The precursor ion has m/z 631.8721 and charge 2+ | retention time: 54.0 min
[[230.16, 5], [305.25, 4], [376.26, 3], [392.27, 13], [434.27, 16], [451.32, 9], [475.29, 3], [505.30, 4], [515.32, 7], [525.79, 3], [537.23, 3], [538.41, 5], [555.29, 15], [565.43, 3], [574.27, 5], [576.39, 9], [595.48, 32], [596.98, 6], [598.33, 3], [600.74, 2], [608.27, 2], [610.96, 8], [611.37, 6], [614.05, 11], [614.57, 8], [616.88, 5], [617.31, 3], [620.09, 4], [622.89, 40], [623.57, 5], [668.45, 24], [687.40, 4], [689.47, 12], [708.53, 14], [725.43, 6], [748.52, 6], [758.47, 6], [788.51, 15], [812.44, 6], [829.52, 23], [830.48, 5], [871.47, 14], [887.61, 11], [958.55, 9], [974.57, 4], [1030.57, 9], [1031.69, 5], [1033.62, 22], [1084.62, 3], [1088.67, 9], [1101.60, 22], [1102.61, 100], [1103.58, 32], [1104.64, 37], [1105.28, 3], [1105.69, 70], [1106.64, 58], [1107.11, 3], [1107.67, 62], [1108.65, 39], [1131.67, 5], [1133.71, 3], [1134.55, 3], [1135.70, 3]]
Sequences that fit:
1. (tmtpro)-EAAIVVSGGR (99%)
PTMs: a TMTpro tag on the N-terminus
Formula: C48[13C]7H96N14[15N]2O17
Mass error: -1.5 ppm
Cleavages seen: 9 of 9
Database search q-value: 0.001
Neutral mass: 1261.730 Da
Peptide ends: one end was not made by the enzyme
Residues whose order the peaks leave open: none
Identified fragments: y(4) at 376.26, y(5) at 475.29, y(6) at 574.27, y(7) at 687.40, y(8) at 758.47, y(9) at 829.52, b(1) at 434.27, b(2) at 505.30, b(3) at 576.39, b(4) at 689.47, b(5) at 788.51, b(6) at 887.61, b(7) at 974.57, b(8) at 1031.69, b(9) at 1088.67, y(9)-NH3 at 812.44, parent-H2O^2+ at 622.89, y(9) M+1 at 830.48

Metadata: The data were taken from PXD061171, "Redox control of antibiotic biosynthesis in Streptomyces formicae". Sample from Streptomyces formicae. Sample conditions: material: whole-cell biomass; medium: SFM agar; time: 5 days growth. Enzyme: trypsin. Setup: Orbitrap Eclipse, CID. Fragment masses are of low resolution, good to about 0.5 m/z.